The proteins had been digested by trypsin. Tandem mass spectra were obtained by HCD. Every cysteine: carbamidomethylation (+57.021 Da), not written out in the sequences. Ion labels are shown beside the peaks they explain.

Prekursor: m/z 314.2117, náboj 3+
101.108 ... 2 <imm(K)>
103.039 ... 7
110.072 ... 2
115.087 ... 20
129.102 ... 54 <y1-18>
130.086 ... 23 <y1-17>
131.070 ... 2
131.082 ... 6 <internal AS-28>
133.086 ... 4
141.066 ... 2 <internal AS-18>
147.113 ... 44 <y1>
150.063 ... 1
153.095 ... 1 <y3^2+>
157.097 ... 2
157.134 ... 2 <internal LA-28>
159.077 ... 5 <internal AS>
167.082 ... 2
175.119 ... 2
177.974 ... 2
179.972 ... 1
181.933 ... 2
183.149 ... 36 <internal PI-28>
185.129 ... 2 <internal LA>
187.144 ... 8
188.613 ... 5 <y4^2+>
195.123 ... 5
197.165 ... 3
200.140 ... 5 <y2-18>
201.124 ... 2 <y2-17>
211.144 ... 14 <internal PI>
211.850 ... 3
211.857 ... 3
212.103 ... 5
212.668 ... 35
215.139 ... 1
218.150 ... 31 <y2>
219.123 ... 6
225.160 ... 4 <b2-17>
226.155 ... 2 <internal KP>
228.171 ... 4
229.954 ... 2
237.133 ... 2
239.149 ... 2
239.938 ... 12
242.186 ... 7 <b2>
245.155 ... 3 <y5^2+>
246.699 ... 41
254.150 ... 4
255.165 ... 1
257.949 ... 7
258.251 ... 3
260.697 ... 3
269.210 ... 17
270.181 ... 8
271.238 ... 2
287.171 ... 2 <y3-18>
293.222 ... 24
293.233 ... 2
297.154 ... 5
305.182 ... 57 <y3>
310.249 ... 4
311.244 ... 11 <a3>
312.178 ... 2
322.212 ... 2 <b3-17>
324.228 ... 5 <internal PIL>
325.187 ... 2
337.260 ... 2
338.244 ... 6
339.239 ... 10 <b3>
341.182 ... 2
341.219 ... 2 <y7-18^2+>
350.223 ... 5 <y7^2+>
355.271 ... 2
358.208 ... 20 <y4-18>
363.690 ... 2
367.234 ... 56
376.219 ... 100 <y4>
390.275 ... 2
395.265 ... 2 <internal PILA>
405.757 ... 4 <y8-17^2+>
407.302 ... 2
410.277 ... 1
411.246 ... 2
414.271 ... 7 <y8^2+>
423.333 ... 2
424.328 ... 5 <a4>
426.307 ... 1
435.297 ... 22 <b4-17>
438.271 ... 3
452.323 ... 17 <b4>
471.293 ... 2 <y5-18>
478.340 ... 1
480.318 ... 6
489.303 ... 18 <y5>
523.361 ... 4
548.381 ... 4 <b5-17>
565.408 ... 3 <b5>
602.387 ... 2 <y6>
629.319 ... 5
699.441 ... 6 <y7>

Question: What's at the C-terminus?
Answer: Lysine [K].

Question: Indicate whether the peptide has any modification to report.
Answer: No, none.

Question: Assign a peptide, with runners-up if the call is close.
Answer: LKPILASAK 99%